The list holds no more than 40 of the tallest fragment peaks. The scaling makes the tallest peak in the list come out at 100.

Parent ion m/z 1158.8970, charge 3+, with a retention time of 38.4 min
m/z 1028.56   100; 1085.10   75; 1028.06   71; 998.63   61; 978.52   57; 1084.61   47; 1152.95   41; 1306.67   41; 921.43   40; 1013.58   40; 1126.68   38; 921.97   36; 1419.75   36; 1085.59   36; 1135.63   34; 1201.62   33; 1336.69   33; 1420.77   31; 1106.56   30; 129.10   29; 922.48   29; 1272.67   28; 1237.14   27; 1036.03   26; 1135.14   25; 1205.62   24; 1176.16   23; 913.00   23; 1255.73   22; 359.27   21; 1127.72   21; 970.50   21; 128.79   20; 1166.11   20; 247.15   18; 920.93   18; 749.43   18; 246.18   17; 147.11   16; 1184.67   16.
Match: TDETLDQGAAAANTYANAGEAALEIPDKVATLNR (about even, 60%)
Measured neutral mass: 3473.669 Da
Fragment ions: y9+ at 1013.58; y22++ at 1166.11; y23++ at 1201.62; y24++ at 1237.14; y25++ at 1272.67; y27++ at 1336.69

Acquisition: Species in the dataset: Nitratidesulfovibrio vulgaris str. Hildenborough and Methanococcus maripaludis S2. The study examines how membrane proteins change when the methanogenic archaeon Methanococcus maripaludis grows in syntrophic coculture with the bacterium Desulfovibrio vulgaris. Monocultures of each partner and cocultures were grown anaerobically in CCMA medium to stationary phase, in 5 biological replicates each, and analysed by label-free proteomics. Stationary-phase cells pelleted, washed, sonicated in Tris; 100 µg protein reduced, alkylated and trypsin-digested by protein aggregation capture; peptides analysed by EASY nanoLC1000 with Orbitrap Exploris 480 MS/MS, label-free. The enzyme used for digestion was trypsin. Peptides were fragmented with HCD and the spectra were recorded on Orbitrap Exploris 480.